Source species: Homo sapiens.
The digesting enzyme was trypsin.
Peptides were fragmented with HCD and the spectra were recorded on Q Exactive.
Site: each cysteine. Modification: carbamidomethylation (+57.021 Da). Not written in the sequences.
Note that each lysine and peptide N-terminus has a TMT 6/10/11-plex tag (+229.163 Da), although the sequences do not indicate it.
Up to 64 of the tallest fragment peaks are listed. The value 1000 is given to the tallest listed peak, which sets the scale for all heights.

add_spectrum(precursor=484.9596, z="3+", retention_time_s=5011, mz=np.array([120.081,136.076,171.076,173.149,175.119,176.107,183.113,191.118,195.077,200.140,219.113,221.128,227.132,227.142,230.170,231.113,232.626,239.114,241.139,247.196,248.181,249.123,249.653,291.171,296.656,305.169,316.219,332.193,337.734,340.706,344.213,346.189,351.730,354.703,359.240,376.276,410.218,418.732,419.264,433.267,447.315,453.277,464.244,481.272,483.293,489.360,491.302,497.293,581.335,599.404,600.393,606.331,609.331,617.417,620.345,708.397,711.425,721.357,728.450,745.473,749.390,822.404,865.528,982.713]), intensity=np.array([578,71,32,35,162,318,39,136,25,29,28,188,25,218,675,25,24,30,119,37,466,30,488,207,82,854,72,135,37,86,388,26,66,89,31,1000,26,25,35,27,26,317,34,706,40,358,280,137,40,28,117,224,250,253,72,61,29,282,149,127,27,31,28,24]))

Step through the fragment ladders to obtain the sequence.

Charge 3+ and m/z 484.9596 put the neutral mass of the precursor at 1451.857 Da.

Start at 19.018 (water plus a proton) and follow the y series from the C-terminus:
y1 376.276: +357.258 = K(+229.16)
y2 489.360: +113.084 = L/I
y3 617.417: +128.057 = Q
y4 745.473: +128.056 = Q
Remaining mass between the last y ion and MH+: 707.39 = residues not identified by this step

From a start of one proton (1.007), the b ions read from the N-terminal end:
b1 344.213: +343.206 = N with the terminal +229.16
b2 481.272: +137.059 = H
b3 609.331: +128.059 = Q
b4 708.397: +99.066 = V

Match: NHQVQQLK, calculated mass 1451.861 Da. The mass differences alone cannot distinguish L from I.

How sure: firm, 99%
Fragment ions: y1 376.276, b3²⁺ 305.169, b2 481.272, whole tag 230.170, b1 344.213, y2 489.360, a2 453.277, y3 617.417, b3 609.331, y4-NH3 728.450, y4 745.473, b2²⁺ 241.139, y3-NH3 600.393, b4²⁺ 354.703, b3-NH3²⁺ 296.656, a1 316.219, b4 708.397, a3 581.335, b2-NH3 464.244, y3-H2O 599.404, b5-NH3²⁺ 410.218, b4-NH3²⁺ 346.189, b5²⁺ 418.732, b2-NH3²⁺ 232.626